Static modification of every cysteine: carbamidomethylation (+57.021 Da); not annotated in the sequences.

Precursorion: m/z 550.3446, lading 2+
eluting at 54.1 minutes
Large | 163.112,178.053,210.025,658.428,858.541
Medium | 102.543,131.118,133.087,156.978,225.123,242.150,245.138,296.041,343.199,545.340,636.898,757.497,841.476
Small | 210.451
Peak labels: 225.123 [b2-17] | 242.150 [b2] | 343.199 [b3] | 545.340 [y5] | 658.428 [y6] | 757.497 [y7] | 858.541 [y8]
Matches:
#1 LQTVLGSLLR | 85%
#2 something else | 15%
Modifications: none; Formula: C49H90N14O14; Calculated monoisotopic mass: 1098.6761 Da; Explained intensity: 50%; Cleavages seen: 4 of 9; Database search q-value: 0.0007; Order not shown by the fragments: L1-Q2, G6-R10

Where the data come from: Protein cleavage by trypsin. Fragmentation by HCD; spectra measured on Q Exactive.